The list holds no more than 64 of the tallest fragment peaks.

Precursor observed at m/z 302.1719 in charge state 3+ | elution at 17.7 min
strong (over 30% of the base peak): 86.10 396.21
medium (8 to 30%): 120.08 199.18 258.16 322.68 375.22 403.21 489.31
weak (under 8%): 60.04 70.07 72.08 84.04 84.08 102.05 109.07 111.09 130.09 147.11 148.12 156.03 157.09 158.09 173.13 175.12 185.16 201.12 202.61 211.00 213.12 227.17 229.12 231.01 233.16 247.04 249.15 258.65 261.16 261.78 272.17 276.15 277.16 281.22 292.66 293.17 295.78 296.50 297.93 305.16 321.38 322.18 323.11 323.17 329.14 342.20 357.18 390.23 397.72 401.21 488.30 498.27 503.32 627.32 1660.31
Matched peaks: immonium S (60.04); immonium E-H2O (84.04); immonium L/I (86.10); immonium F (120.08); y(1)-NH3 (158.09); y(1) (175.12); a(2) (233.16); y(4)-H2O^2+ (249.15); y(4)^2+ (258.16); b(2) (261.16); y(2) (272.17); precursor-NH3^3+ (296.50); y(5)^2+ (322.68); b(6)-NH3^2+ (357.18); y(6)^2+ (396.21); y(4)-NH3 (498.27); y(5)-NH3 (627.32)
ID: LFESRPR (near certain, 99%)
Theoretical neutral mass: 903.4926 Da
Precursor mass error: +1.3 ppm
From protein: glutathione transferase (L484_009075, W9QWQ9)
Residues: 186-192

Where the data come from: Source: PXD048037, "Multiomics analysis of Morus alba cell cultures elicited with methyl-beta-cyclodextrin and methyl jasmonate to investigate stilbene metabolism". The sample comes from Morus alba. Morus alba cell suspension cultures were elicited with methyl-beta-cyclodextrin plus methyl jasmonate to study stilbene biosynthesis. Elicited and control cultures were sampled over a time course, and label-free proteomics was run at 24, 48 and 72 hours alongside RNA-seq used to reannotate the genome. Recorded for this sample: material: suspension culture cells; extract: total protein, phenol extraction, tryptic digest. Enzyme: trypsin. Instrument: 6550 iFunnel Q-TOF LC/MS, CID.